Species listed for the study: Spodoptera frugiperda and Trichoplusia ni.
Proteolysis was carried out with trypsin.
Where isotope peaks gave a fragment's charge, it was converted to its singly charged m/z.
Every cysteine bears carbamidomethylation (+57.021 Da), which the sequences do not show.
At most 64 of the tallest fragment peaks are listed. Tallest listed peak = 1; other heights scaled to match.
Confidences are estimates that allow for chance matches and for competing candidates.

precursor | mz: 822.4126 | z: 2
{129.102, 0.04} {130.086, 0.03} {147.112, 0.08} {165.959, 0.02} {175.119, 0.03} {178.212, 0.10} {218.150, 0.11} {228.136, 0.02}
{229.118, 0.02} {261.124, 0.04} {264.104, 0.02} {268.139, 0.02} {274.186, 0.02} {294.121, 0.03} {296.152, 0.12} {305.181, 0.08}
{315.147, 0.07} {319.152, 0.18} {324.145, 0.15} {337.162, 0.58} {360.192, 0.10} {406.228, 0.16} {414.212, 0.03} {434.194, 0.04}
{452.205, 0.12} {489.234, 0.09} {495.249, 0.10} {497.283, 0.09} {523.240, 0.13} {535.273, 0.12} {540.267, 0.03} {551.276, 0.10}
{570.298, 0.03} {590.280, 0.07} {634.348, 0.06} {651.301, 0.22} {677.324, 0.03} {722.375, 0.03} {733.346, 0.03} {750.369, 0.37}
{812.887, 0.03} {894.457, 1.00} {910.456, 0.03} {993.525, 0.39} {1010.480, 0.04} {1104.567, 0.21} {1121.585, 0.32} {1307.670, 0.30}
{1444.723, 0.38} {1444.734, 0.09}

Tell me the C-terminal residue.
Lysine, written K.

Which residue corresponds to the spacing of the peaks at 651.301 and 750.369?
The residue mass of valine (V) is 99.068, which matches the gap of 99.068.

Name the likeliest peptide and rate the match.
{"AQHWQVPYVETSAK": "99%"}

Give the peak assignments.
129.102 = y(1)-H2O; 130.086 = y(1)-NH3; 147.112 = y(1); 218.150 = y(2); 228.136 = int. QV; 229.118 = int. VE; 261.124 = int. PY; 296.152 = int. HW-CO; 305.181 = y(3); 315.147 = int. WQ; 319.152 = b(3)-H2O; 324.145 = int. HW; 337.162 = b(3); 360.192 = int. VPY; 406.228 = y(4); 414.212 = int. WQV; 452.205 = int. QHW; 489.234 = int. PYVE; 495.249 = a(4); 523.240 = b(4); 535.273 = y(5); 551.276 = int. HWQV; 590.280 = int. PYVET; 651.301 = b(5); 722.375 = a(6); 733.346 = b(6)-NH3; 750.369 = b(6); 894.457 = y(8); 993.525 = y(9); 1010.480 = b(8); 1104.567 = y(10)-NH3; 1121.585 = y(10); 1307.670 = y(11); 1444.723 = y(12)